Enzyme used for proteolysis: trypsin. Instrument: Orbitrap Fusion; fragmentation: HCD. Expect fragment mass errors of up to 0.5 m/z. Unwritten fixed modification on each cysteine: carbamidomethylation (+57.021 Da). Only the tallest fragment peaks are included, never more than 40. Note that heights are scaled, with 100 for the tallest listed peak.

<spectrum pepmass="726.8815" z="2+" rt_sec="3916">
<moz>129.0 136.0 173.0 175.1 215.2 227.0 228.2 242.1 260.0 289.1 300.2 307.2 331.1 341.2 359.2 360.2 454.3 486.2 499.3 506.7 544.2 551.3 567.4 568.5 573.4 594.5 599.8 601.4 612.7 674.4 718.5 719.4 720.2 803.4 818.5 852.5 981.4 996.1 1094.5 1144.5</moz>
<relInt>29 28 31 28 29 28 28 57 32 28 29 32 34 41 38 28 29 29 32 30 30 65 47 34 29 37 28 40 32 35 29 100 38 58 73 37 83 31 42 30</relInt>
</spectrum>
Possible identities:
1. TASVIYVPAPFCK (confidence 99%)
Calculated monoisotopic mass: 1451.7483 Da | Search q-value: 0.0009 | Observed mass: 1451.748 Da | Cleavage: one end was not made by the enzyme
Ions assigned:
129.0 y1-H2O
136.0 imm(Y)
173.0 b2
242.1 b3-H2O
289.1 y2-H2O
307.2 y2
341.2 b4-H2O
359.2 b4
454.3 b5-H2O or y3
551.3 y4
719.4 y6
720.2 y6 iso1
818.5 y7
981.4 y8
1094.5 y9